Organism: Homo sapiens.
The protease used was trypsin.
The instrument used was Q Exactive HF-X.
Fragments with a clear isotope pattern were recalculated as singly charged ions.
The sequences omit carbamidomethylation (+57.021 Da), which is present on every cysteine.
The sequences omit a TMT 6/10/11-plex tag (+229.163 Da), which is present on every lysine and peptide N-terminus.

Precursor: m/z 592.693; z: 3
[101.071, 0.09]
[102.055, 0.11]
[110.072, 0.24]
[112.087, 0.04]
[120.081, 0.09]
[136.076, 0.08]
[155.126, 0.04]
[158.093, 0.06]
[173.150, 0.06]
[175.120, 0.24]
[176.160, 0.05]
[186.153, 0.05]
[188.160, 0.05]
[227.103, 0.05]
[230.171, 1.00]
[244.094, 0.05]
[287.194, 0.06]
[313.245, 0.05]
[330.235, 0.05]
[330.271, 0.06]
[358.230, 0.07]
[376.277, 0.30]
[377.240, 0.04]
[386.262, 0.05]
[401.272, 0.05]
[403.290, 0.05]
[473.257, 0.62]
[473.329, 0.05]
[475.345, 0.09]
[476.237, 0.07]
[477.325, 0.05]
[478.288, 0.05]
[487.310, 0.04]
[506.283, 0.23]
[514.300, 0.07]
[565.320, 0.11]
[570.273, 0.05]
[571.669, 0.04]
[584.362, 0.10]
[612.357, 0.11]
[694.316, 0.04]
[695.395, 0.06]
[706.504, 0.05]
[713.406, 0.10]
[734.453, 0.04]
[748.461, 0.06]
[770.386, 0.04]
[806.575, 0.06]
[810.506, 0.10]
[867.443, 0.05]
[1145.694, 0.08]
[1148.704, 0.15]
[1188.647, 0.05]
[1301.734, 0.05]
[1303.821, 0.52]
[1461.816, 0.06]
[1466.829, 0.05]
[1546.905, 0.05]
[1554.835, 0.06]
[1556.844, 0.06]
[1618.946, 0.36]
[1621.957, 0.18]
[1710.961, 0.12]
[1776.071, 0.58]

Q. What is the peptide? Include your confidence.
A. GADPTKCIVK (almost certain, 99%)

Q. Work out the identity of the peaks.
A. 230.171: whole tag, 287.194: b1+, 330.235: a2+, 358.230: b2+, 376.277: y1+, 473.257: b3+, 475.345: y2+, 748.461: y4+, 1188.647: b7+, 1301.734: b8+, 1303.821: y7+, 1776.071: precursor+

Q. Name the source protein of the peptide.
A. F-BAR domain only protein 2 (FCHO2, Q0JRZ9), residues 559 to 568.